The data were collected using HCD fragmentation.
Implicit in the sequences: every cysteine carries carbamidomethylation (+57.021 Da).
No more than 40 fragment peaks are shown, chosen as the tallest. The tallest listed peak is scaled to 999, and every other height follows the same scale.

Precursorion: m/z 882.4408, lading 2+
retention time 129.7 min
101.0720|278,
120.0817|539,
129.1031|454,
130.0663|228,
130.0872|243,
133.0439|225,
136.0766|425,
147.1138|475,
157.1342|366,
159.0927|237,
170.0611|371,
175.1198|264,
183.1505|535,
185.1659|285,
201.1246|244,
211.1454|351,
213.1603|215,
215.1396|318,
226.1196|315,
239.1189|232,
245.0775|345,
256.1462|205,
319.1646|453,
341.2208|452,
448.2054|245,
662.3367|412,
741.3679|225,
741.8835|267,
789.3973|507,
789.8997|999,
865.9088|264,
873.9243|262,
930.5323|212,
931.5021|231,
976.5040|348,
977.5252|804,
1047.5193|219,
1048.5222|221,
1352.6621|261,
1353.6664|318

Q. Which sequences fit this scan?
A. {"WPQGTFASQVTLEGDK": 0.99}

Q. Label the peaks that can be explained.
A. y1 (147.1138), y3 (319.1646), y4 (448.2054), y6 (662.3367), y9 (976.5040), y10 (1047.5193), y13 (1352.6621), y15 2+ (789.3973), y1-H2O (129.1031), y1-NH3 (130.0872), a2 (256.1462), p-NH3 2+ (873.9243), imm. Q (101.0720), imm. F (120.0817), imm. W (159.0927), y10 isotope (1048.5222), y13 isotope (1353.6664)

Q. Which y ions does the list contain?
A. y1, y3, y4, y6, y9, y10, y13 and y15.